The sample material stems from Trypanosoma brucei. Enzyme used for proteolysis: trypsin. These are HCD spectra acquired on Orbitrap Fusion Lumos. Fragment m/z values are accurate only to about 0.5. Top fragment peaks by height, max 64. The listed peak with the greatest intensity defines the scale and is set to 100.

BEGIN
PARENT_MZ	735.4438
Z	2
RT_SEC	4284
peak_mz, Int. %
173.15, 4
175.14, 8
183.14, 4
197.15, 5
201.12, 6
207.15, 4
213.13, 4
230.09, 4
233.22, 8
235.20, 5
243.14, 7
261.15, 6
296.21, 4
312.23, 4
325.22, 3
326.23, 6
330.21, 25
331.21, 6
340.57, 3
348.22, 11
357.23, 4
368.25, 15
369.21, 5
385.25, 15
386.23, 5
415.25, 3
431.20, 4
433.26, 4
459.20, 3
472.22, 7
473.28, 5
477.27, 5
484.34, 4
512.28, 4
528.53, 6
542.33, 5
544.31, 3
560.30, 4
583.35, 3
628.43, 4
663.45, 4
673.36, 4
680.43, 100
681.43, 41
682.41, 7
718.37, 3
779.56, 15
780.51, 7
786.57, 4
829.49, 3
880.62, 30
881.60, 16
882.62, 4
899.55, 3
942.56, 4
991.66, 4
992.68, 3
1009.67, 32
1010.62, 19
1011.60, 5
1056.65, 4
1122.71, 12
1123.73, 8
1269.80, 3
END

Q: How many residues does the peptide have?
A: The peptide is 13 residues long.

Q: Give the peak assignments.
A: 173.15 is a2, 175.14 is y1, 183.14 is b2-H2O, 201.12 is b2, 330.21 is b3-H2O, 348.22 is b3, 368.25 is y3-NH3, 369.21 is y3-NH3 13C, 385.25 is y3, 386.23 is y3 13C, 433.26 is a4, 484.34 is y4, 583.35 is y5, 673.36 is b6-H2O, 680.43 is y6, 681.43 is y6 13C, 779.56 is y7, 780.51 is y7 13C, 880.62 is y8, 881.60 is y8 13C, 991.66 is y9-H2O, 1009.67 is y9, 1010.62 is y9 13C, 1122.71 is y10, 1123.73 is y10 13C, 1269.80 is y11

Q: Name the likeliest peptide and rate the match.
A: LSFLETVPVVPLR
Probability correct: 0.99

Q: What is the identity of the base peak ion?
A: m/z 680.43 is due to y6, that is, the last 6 residues (PVVPLR), charge 1+.